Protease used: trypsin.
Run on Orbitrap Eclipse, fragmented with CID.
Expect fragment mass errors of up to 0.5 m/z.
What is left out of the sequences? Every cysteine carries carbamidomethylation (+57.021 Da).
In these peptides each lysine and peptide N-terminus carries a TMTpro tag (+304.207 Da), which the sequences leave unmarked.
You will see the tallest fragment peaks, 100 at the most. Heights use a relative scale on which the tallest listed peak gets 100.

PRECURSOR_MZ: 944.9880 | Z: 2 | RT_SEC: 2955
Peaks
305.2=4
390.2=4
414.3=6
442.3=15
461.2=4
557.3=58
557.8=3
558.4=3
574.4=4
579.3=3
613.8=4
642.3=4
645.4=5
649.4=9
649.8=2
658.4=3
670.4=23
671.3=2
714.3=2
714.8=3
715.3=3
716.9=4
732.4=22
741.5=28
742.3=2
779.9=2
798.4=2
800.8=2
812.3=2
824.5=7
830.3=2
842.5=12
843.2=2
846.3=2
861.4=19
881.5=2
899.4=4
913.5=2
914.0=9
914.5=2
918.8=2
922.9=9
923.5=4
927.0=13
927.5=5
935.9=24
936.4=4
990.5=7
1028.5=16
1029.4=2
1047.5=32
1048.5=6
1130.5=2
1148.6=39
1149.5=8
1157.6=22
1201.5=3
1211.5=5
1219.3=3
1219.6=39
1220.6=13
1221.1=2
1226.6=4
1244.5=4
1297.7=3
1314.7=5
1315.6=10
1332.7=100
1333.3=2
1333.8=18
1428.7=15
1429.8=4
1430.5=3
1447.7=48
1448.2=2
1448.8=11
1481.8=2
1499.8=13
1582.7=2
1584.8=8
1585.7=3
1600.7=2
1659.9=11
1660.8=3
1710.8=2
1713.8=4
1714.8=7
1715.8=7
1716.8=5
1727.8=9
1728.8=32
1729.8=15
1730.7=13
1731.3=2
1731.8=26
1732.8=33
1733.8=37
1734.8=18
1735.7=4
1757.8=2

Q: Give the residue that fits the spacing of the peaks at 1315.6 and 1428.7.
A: The two peaks differ by 113.1; this matches leucine or isoleucine (L/I), residue mass 113.1.

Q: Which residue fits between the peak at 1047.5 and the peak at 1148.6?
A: The peaks are 101.1 apart, matching threonine (T) with residue mass 101.0.

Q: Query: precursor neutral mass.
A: 1887.961 Da, calculated as (m/z − 1.00728) × 2.

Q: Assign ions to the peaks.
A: 390.2 (y4), 414.3 (a1), 442.3 (b1), 461.2 (y5), 557.3 (b2), 574.4 (y6), 642.3 (a3), 645.4 (y7), 649.4 (b10-H2O++), 670.4 (b3), 671.3 (b3 isotope), 714.3 (y8-H2O), 732.4 (y8), 741.5 (b4), 742.3 (b4 isotope), 824.5 (b5-H2O), 842.5 (b5), 861.4 (y9), 881.5 (b6-H2O), 899.4 (b6), 935.9 (prec-H2O++), 990.5 (y10), 1028.5 (b7), 1047.5 (y11), 1048.5 (y11 isotope), 1130.5 (y12-H2O), 1148.6 (y12), 1149.5 (y12 isotope), 1157.6 (b8), 1201.5 (y13-H2O), 1219.6 (y13), 1220.6 (y13 isotope), 1226.6 (b9-H2O), 1244.5 (b9), 1297.7 (b10-H2O), 1314.7 (y14-H2O), 1315.6 (b10), 1332.7 (y14), 1428.7 (b11), 1447.7 (y15), 1481.8 (b12-H2O), 1499.8 (b12), 1582.7 (b13-H2O), 1600.7 (b13), 1714.8 (b15), 1715.8 (b15 isotope)

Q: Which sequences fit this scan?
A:
1. HDLATGEESALATGGR | 99%

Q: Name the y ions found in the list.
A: y4, y5, y6, y7, y8, y9, y10, y11, y12, y13, y14 and y15.